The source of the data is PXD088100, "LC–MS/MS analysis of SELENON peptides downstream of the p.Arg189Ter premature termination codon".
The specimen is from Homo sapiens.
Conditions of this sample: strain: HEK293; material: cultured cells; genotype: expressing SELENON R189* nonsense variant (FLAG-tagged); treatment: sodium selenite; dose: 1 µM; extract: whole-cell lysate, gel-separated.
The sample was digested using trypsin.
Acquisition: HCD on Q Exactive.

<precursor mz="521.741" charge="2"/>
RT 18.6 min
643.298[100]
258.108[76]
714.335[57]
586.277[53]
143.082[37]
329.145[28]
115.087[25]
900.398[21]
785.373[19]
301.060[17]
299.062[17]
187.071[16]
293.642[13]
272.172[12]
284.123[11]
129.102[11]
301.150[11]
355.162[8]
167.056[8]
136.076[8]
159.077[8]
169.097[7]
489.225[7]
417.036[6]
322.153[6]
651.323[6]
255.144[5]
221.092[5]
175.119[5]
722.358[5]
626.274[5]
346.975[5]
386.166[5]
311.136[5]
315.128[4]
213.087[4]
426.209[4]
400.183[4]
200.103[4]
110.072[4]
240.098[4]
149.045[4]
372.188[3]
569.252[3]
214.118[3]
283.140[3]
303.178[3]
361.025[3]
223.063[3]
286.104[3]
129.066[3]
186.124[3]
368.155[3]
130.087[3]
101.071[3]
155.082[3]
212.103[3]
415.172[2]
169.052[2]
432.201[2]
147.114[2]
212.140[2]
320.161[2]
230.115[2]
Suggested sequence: AADAAGPGC(cam)PR
Est. probability: 0.99
Mods: carbamidomethylation on C9; Chemical formula: C41H67N15O15S; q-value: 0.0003; Source protein: E3 ubiquitin-protein ligase RNF169 (RNF169, Q8NCN4); Precursor neutral mass: 1041.467 Da; Order not fixed by the main ion series: none
Peak assignments: [(101.071, "internal-AG-CO"), (115.087, "a2"), (129.066, "internal-AG"), (143.082, "b2"), (155.082, "internal-GP"), (159.077, "internal-AD-CO"), (175.119, "y1"), (187.071, "internal-AD"), (200.103, "internal-AAG"), (212.103, "internal-GPG"), (230.115, "a3"), (240.098, "b3-H2O"), (255.144, "y2-NH3"), (258.108, "b3"), (272.172, "y2"), (283.140, "internal-AGPG"), (293.642, "y5^2"), (301.150, "a4"), (311.136, "b4-H2O"), (315.128, "internal-DAAG"), (322.153, "y6^2"), (329.145, "b4"), (372.188, "a5"), (400.183, "b5"), (415.172, "y3-NH3"), (432.201, "y3"), (489.225, "y4"), (569.252, "y5-NH3"), (586.277, "y5"), (626.274, "y6-NH3"), (643.298, "y6"), (714.335, "y7"), (785.373, "y8"), (900.398, "y9")]